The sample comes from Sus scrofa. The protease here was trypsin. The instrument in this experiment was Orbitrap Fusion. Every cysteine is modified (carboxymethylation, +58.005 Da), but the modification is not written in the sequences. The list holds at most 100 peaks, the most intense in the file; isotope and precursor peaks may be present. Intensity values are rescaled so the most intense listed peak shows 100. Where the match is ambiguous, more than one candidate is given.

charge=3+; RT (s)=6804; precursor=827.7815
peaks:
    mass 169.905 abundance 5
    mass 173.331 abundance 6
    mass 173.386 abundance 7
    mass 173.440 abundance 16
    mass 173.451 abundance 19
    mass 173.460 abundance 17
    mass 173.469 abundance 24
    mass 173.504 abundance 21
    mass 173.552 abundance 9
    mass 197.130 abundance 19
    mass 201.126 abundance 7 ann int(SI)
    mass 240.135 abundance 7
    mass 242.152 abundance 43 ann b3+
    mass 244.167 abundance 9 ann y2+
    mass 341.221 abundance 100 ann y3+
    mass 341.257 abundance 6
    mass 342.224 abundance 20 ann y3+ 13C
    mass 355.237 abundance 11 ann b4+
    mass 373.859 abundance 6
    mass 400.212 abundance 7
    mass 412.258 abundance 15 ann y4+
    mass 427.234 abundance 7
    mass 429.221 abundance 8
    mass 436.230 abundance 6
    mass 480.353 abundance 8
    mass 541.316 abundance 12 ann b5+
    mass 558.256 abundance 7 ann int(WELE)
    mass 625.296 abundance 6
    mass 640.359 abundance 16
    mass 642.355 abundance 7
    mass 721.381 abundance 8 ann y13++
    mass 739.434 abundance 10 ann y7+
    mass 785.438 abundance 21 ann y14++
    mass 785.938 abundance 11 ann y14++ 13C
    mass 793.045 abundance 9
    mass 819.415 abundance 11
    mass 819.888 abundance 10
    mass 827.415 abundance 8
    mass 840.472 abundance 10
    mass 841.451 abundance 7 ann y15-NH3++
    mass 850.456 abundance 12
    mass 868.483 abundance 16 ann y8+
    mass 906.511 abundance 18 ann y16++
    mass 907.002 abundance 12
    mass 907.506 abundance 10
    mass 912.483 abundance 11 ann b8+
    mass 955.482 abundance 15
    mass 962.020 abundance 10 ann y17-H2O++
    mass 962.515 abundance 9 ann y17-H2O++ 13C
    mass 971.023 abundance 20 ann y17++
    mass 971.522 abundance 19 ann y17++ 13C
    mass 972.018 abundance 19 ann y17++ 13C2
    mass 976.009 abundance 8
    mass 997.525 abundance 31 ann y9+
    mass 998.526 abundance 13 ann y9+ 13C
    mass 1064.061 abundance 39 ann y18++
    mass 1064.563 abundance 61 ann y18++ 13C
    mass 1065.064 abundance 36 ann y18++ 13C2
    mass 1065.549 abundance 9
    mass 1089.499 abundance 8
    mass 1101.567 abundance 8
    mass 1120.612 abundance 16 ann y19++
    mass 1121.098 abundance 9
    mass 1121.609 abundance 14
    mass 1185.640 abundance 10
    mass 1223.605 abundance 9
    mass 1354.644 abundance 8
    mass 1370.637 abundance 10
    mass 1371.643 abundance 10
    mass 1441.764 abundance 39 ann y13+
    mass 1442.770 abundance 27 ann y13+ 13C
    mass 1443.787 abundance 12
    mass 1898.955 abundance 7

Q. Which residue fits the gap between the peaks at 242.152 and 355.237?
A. Between the peaks lies a gap of 113.085, matching leucine or isoleucine (L/I), for which the residue mass is 113.084.

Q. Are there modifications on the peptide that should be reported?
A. None.

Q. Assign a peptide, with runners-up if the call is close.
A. AAVLWELEKPFSIEEVEVAPPK (prob. 99%)

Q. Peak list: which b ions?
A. b3, b4, b5 and b8.

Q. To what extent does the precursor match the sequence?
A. The calculated m/z equals 827.7807; accordingly, the error equals +1.0 ppm.